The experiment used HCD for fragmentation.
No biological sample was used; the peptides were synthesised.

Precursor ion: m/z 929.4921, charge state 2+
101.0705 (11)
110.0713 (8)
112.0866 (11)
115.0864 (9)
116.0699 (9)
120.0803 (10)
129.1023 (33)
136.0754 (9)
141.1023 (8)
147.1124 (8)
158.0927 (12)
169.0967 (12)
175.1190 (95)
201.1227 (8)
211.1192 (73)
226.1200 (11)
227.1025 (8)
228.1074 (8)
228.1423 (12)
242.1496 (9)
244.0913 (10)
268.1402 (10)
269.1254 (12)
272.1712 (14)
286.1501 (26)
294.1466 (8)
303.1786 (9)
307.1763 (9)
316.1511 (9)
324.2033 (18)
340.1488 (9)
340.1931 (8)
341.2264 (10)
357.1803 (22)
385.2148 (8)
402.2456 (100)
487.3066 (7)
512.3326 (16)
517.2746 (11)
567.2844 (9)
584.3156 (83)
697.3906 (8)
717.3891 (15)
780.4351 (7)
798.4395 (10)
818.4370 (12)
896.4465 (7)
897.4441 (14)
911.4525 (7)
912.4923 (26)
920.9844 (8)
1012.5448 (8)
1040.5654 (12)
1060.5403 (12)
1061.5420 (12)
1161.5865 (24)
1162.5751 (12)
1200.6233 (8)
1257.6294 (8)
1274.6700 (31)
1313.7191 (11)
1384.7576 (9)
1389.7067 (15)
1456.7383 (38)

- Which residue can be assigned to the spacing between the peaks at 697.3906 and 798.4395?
  Between the peaks lies a gap of 101.0489, matching threonine (T), for which the residue mass is 101.0477.

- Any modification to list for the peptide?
  No modification to report.

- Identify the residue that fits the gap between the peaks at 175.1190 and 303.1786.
  The observed gap, 128.0596, agrees with the residue mass of glutamine (Q), 128.0586.

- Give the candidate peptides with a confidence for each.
  ARLQDLTNQTSLDVQR (99%)

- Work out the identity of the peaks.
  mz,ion
101.0705,Q immonium
112.0866,R-NH3 immonium
158.0927,y1-NH3
175.1190,y1
201.1227,internal-SL
211.1192,b2-NH3
228.1423,b2
242.1496,internal-LQ
244.0913,internal-QD
286.1501,y2-NH3
303.1786,y2
316.1511,internal-SLD
324.2033,b3-NH3
341.2264,b3
385.2148,y3-NH3
402.2456,y3
517.2746,y4
567.2844,b5-NH3
584.3156,b5
697.3906,b6
717.3891,y6
780.4351,b7-H2O
798.4395,b7
818.4370,y7
912.4923,b8
920.9844,precursor-NH3++
1060.5403,y9
1061.5420,y9 13C
1161.5865,y10
1257.6294,y11-NH3
1274.6700,y11
1389.7067,y12
1456.7383,b13

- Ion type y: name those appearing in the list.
  y1, y2, y3, y4, y6, y7, y9, y10, y11 and y12.

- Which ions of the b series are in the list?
  b2, b3, b5, b6, b7, b8 and b13.

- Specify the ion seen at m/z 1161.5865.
  The ion at m/z 1161.5865 is y10, corresponding to the last 10 residues (TNQTSLDVQR), charge 1+.